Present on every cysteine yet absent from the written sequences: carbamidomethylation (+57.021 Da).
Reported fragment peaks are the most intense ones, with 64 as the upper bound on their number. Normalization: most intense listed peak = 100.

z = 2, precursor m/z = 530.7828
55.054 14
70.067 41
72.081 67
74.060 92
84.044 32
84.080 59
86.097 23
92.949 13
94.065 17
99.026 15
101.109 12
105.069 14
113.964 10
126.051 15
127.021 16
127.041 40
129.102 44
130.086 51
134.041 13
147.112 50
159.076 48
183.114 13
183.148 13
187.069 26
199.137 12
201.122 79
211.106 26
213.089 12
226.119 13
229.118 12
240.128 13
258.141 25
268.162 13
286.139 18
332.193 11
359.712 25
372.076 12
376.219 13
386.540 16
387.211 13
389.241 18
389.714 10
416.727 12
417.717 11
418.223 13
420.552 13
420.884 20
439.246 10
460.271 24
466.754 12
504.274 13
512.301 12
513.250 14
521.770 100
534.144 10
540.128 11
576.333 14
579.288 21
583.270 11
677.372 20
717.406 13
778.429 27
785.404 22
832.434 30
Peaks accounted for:
72.081,Imm-V
84.044,Imm-E-H2O
84.080,Imm-K-NH3
86.097,Imm-L/I
129.102,y(1)-H2O
130.086,y(1)-NH3
147.112,y(1)
201.122,a(2)
211.106,b(2)-H2O
229.118,b(2)
258.141,y(2)-H2O
389.241,y(3)
416.727,y(7)²⁺
460.271,y(4)
521.770,parent-H2O²⁺
583.270,b(5)-H2O
717.406,y(6)
785.404,b(7)
832.434,y(7)
Sequence: EVDKEALEK (99%)
Modifications: none
Formula: C45H77N11O18
Precursor mass error: +5.9 ppm
Explained intensity: 46%
Backbone bonds with an ion: 6 of 8
Measured neutral mass: 1059.551 Da
Termini: one end was not made by the enzyme
Order not shown by the fragments: E1-V2, K4-E5

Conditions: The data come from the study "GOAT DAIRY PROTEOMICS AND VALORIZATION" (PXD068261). This sample is of Capra hircus origin. Conditions of this sample: strain: Murciano-Granadina; material: mature milk whey; time: full lactation; method: reversed-phase LC-MS/MS, positive mode, Q-TOF. Peptides were generated by digestion with trypsin.